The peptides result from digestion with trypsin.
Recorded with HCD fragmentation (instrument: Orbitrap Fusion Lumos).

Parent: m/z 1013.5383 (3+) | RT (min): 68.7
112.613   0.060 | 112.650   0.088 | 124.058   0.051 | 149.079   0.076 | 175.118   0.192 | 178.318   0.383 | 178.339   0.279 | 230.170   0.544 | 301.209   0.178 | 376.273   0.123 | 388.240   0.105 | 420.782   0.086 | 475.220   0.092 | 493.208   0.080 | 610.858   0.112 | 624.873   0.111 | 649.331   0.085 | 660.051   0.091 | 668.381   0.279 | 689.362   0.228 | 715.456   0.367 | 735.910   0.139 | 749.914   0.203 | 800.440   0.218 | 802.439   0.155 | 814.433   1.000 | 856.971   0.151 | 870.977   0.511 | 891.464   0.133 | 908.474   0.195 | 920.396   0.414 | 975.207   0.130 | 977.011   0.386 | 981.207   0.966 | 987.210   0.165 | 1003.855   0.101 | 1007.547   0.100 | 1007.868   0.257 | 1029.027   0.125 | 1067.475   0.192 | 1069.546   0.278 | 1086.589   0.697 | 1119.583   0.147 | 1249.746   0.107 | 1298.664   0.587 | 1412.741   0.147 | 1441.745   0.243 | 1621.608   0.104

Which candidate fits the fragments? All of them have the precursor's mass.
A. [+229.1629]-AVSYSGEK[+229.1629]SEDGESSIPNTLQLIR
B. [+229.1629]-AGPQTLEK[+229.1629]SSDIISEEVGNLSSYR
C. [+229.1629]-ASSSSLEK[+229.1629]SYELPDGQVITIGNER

Pick C, [+229.1629]-ASSSSLEK[+229.1629]SYELPDGQVITIGNER.

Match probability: 99%
Peak identities:
814.43,b11++
1086.59,y10
1298.66,y12
230.17,tag ion
870.98,b12++
977.01,b14++
668.38,b9++
1069.55,b16++
1007.87,precursor-NH3+++
689.36,y6
749.91,b10++
175.12,y1
301.21,b1
802.44,y7
891.46,b7
624.87,b8++
388.24,b2
1007.55,precursor-H2O+++
475.22,y4
649.33,b5